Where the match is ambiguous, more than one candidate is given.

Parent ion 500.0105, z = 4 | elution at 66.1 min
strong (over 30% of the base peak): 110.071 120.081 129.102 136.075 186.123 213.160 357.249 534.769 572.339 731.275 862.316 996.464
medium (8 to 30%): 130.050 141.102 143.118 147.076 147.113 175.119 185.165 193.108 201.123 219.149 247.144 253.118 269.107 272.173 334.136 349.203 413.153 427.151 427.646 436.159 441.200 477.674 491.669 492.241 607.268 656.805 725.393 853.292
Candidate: RKPDEVLDDEDIGSAPLK
Confidence: probable, 90%
PTMs: none; Molecular formula: C85H141N23O32; Calculated mass: 1996.0113 Da; Matched intensity: 22%; Organism: Bos taurus; Neutral mass: 1996.013 Da; Order not shown by the fragments: R1-V6, L7-D9, E10-D11, G13-A15, P16-L17
Peaks accounted for: y1-H2O = 129.102; y1 = 147.113; y3 = 357.249; b9(2+) = 534.769; y6 = 572.339; b11(2+) = 656.805; b6 = 725.393

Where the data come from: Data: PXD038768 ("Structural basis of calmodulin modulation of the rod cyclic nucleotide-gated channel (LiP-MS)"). Source species: Bos taurus. The sample: material: rod outer segment membranes. Proteins were cut into peptides with trypsin. These are HCD spectra acquired on Orbitrap Exploris 480.